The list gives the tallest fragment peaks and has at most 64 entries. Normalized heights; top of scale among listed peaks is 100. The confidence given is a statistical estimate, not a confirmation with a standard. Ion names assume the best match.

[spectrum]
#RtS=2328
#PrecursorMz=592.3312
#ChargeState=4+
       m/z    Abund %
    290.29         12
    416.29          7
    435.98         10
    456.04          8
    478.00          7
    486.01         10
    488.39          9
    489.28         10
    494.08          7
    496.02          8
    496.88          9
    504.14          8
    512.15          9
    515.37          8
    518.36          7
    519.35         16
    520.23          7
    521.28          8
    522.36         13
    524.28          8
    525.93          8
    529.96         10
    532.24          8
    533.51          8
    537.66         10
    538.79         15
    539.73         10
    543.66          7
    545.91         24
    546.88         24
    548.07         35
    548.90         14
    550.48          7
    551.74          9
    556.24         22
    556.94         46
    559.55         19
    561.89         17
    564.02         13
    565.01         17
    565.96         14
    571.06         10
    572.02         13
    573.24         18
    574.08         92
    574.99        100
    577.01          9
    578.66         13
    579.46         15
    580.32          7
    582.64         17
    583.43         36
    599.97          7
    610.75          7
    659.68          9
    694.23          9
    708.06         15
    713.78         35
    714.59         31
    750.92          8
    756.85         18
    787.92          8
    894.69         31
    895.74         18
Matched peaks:
y3: 416.29
y4: 579.46
y4^2: 290.29
y9^2: 538.79
y11^2: 659.68
y13^2: 787.92
y17^3: 713.78
b12^2: 750.92
b15^2: 894.69
y5 or b11^2: 694.23
y4+i: 580.32
First choice: VQFRFNEQLKPLTADYLKR, almost certain, 99%
Modified residues: none | Error: +2.1 ppm | Matched intensity: 15% | Bonds covered: 7 of 18 | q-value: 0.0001

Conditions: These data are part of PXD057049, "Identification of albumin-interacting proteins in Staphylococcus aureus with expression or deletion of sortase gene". The sample was obtained from Staphylococcus aureus. Protease for the digest: trypsin. Measured on LTQ Orbitrap Elite (CID). Expect fragment mass errors of up to 0.5 m/z.